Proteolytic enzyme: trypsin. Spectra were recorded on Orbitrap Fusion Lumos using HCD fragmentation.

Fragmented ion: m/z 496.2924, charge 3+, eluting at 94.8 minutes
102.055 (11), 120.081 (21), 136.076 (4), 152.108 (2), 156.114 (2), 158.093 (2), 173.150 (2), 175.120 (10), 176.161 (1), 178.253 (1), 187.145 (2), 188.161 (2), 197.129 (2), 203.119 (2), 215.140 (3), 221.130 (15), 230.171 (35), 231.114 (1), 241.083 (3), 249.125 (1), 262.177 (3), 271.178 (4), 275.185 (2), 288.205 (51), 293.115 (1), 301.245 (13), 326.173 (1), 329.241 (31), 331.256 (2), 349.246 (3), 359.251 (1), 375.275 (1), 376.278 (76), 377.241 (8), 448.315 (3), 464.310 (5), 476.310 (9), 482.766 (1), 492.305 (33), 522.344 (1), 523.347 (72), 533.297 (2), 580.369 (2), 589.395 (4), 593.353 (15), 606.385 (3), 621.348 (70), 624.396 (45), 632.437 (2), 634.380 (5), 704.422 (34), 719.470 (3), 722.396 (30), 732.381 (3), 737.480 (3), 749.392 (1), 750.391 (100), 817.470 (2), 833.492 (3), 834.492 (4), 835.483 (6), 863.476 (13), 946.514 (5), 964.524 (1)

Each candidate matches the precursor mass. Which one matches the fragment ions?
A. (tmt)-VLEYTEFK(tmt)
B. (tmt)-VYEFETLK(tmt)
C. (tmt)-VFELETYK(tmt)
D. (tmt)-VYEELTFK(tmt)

The answer is (tmt)-VYEELTFK(tmt), option D.

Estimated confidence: 0.99
Fragment assignments:
376.278  y1
523.347  y2
262.177  y2²⁺
624.396  y3
737.480  y4
329.241  b1
492.305  b2
621.348  b3
750.391  b4
863.476  b5
964.524  b6
359.251  y1-NH3
606.385  y3-H2O
719.470  y4-H2O
732.381  b4-H2O
946.514  b6-H2O
301.245  a1
464.310  a2
593.353  a3
722.396  a4
835.483  a5
187.145  int(LT-CO)
197.129  int(LT-H2O)
215.140  int(LT)
221.130  int(TF-CO)
231.114  int(TF-H2O)
249.125  int(TF)
293.115  int(YE)
102.055  E immonium
120.081  F immonium
136.076  Y immonium
230.171  whole tag